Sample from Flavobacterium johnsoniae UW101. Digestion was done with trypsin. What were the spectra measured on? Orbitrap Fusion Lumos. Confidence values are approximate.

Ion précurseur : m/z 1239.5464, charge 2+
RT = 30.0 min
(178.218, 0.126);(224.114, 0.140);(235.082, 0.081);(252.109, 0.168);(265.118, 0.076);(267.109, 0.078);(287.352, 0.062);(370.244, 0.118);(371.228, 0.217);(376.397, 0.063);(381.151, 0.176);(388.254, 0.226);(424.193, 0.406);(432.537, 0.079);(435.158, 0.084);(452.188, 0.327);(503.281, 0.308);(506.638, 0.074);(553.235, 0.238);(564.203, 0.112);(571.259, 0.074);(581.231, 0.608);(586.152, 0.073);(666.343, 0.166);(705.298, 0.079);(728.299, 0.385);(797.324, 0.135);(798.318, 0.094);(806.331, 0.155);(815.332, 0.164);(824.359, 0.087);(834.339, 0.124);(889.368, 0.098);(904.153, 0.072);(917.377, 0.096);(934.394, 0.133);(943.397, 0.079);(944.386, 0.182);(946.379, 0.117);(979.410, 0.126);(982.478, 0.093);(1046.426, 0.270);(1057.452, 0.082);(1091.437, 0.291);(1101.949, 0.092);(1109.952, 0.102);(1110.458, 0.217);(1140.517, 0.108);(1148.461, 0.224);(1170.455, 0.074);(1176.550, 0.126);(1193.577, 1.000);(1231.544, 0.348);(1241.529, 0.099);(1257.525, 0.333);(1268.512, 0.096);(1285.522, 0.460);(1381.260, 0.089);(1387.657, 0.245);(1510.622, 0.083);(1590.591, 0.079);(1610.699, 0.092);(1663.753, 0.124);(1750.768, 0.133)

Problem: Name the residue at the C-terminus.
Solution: Lysine (K).

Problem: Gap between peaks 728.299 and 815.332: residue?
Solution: The step is 87.033; serine (S) has residue mass 87.032 and matches it.

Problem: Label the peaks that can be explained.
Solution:
m/z 224.114: internal NH-28
m/z 252.109: internal NH
m/z 265.118: internal TY
m/z 267.109: internal HE
m/z 370.244: y3-18
m/z 371.228: y3-17
m/z 381.151: internal ENH
m/z 388.254: y3
m/z 424.193: a4
m/z 435.158: b4-17
m/z 452.188: b4
m/z 503.281: y4
m/z 553.235: a5
m/z 564.203: b5-17
m/z 581.231: b5
m/z 666.343: y5
m/z 728.299: b6
m/z 797.324: b7-18
m/z 815.332: b7
m/z 944.386: b8-18
m/z 979.410: b17-18^2
m/z 982.478: y8
m/z 1091.437: b9
m/z 1109.952: b19^2
m/z 1110.458: b19^2 M+1
m/z 1148.461: b10
m/z 1176.550: y10-17
m/z 1193.577: y10
m/z 1257.525: a11
m/z 1285.522: b11
m/z 1387.657: y12
m/z 1663.753: y14

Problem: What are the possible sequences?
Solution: AENHEFSFEGHPNNTTYDQLK
Probability: 0.99
Not ruled out: -

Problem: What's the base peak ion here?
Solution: m/z 1193.577 is labelled y10, which refers to the last 10 residues (PNNTTYDQLK), charge 1+.

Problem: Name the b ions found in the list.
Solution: b4, b5, b6, b7, b9, b10, b11 and b19.

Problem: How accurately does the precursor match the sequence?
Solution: Taking 1239.5515 as the calculated m/z, the error equals -4.1 ppm.

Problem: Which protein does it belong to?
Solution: Coproporphyrinogen-III oxidase (Fjoh_2542, A5FGU6), residues 137 to 157.